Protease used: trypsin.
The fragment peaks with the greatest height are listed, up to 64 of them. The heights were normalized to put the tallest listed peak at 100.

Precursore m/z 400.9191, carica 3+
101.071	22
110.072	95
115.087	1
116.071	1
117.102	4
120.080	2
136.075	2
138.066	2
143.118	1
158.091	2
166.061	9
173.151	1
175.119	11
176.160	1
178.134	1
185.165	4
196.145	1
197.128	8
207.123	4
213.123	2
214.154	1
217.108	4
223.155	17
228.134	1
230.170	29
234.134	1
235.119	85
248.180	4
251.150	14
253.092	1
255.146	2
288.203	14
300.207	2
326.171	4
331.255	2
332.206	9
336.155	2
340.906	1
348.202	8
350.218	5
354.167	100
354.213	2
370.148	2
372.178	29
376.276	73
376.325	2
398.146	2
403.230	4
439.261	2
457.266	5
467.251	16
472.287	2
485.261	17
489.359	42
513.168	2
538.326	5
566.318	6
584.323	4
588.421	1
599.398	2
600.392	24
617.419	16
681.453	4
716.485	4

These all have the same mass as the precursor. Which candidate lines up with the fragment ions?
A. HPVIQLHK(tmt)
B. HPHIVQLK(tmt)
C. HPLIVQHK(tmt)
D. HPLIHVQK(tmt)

HPHIVQLK(tmt), candidate B.

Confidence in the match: very high, 99%
Identified fragments: 101.071 is imm(Q) | 110.072 is imm(H) | 207.123 is a2 | 217.108 is b2-H2O | 223.155 is HI-CO internal | 228.134 is VQ internal | 230.170 is whole tag | 235.119 is b2 | 251.150 is HI internal | 348.202 is PHI internal | 350.218 is HIV internal | 354.167 is b3-H2O | 372.178 is b3 | 376.276 is y1 | 457.266 is a4 | 467.251 is b4-H2O | 485.261 is b4 | 489.359 is y2 | 566.318 is b5-H2O | 600.392 is y3-NH3 | 617.419 is y3 | 716.485 is y4